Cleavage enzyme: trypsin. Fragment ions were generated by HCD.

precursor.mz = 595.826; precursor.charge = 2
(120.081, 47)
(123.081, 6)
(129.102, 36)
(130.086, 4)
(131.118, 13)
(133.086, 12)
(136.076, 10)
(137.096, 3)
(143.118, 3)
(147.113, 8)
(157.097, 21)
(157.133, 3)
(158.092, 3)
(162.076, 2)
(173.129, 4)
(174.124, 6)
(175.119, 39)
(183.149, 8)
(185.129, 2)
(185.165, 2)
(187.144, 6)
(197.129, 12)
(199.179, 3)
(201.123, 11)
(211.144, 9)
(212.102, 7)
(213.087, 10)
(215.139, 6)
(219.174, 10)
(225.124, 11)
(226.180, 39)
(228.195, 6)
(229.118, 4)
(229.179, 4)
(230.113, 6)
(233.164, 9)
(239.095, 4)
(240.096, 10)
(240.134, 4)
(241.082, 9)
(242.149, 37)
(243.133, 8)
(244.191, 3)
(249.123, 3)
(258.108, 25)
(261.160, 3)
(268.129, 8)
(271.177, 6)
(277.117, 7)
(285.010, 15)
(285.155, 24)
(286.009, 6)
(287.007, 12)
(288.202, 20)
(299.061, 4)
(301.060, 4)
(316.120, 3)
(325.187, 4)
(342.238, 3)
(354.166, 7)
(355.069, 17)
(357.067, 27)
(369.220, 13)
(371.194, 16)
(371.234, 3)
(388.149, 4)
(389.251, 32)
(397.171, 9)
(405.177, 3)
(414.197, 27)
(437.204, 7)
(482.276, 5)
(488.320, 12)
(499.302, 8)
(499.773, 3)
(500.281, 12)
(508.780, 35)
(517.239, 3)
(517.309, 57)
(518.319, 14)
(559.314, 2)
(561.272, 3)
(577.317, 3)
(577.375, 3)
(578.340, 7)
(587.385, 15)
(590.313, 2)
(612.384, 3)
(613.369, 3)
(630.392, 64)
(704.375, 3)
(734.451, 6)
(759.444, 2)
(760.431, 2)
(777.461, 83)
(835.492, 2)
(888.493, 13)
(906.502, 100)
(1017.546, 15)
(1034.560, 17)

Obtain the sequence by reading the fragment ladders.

The 2+ precursor at m/z 595.826 corresponds to a neutral mass of 1189.637 Da.

y series, read from the C-terminus, beginning at water plus a proton (19.018):
y1 175.119: +156.101 = R
y2 288.202: +113.083 = L/I
y3 389.251: +101.049 = T
y4 517.309: +128.058 = Q
y5 630.392: +113.083 = L/I
y6 777.461: +147.069 = F
y7 906.502: +129.041 = E
y8 1034.560: +128.058 = Q
From the last y ion up to MH+: 156.08 = a gap that could be R, or G + V

In the b series, reading runs from the N-terminus and begins at a proton (1.007):
b? 157.097: +156.090 = a gap that could be R, or G + V
b? 285.155: +128.058 = Q
b? 414.197: +129.042 = E
b? 561.272: +147.075 = F

Together the steps give (156.090 Da)QEFLQTLR, with each open stretch written as its mass. L stands for leucine or isoleucine, which have the same mass.

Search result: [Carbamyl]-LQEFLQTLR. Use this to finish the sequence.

The gap of 156.090 is [Carbamyl]-L, calculated 156.090.
Total: 1189.646 Da calculated, 1189.637 Da from the precursor.

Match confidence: confident
Assignments: {"y1": 175.12, "y2": 288.20, "y3": 389.25, "y4": 517.31, "y5": 630.39, "y6": 777.46, "y7": 906.50, "y8": 1034.56, "b1": 157.10, "b2": 285.16, "b3": 414.20, "b4": 561.27, "y1-NH3": 158.09, "y2-NH3": 271.18, "y4-H2O": 499.30, "y4-NH3": 500.28, "y5-H2O": 612.38, "y5-NH3": 613.37, "y6-H2O": 759.44, "y6-NH3": 760.43, "y7-H2O": 888.49, "y8-H2O²⁺": 508.78, "b2-NH3": 268.13, "b3-NH3": 397.17, "a1": 129.10, "internal-TL-CO": 187.14, "internal-TL-H2O": 197.13, "internal-QT-H2O": 212.10, "internal-TL": 215.14, "internal-QT": 230.11, "internal-FL-CO": 233.16, "internal-QE-H2O": 240.10, "internal-LQ": 242.15, "internal-EF-CO": 249.12, "internal-QE": 258.11, "internal-FL": 261.16, "internal-EF": 277.12, "internal-QEF": 405.18, "imm F": 120.08}